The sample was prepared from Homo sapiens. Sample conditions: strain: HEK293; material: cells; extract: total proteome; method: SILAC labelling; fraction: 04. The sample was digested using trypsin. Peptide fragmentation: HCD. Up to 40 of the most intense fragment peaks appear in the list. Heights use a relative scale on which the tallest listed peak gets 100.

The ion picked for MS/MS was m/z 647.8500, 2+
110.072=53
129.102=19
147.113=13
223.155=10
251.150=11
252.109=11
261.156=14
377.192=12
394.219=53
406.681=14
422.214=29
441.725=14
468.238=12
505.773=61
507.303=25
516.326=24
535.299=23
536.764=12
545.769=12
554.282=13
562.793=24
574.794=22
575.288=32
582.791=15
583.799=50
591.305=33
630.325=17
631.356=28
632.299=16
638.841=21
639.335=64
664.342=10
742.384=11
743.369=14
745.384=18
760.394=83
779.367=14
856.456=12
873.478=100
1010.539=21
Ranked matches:
#1 LGNHLEDRVNK (almost certain)
Modified residues: none | Chemical formula: C54H91N19O18 | Intensity explained: 81% | From protein: CREB-binding protein (CREBBP, Q92793) | Residues: 1334-1344 | Organism: Homo sapiens | Neutral mass: 1293.685 Da
Fragment assignments:
110.072=53 "imm(H)"
129.102=19 "y(1)-H2O"
147.113=13 "y(1)"
223.155=10 "int(HL-CO)"
251.150=11 "int(HL)"
252.109=11 "int(NH)"
261.156=14 "y(2)"
377.192=12 "?"
394.219=53 "a(4)"
406.681=14 "?"
422.214=29 "b(4)"
441.725=14 "?"
468.238=12 "b(8)²⁺"
505.773=61 "y(8)²⁺"
507.303=25 "a(5)"
516.326=24 "y(4)"
535.299=23 "b(5)"
536.764=12 "?"
545.769=12 "?"
554.282=13 "y(9)-NH3²⁺"
562.793=24 "y(9)²⁺"
574.794=22 "b(10)²⁺"
575.288=32 "?"
582.791=15 "y(10)-NH3²⁺"
583.799=50 "?"
591.305=33 "y(10)²⁺"
630.325=17 "?"
631.356=28 "y(5)"
632.299=16 "?"
638.841=21 "prec-H2O²⁺"
639.335=64 "prec-NH3²⁺"
664.342=10 "b(6)"
742.384=11 "y(6)-H2O"
743.369=14 "y(6)-NH3"
745.384=18 "?"
760.394=83 "y(6)"
779.367=14 "b(7)"
856.456=12 "y(7)-NH3"
873.478=100 "y(7)"
1010.539=21 "y(8)"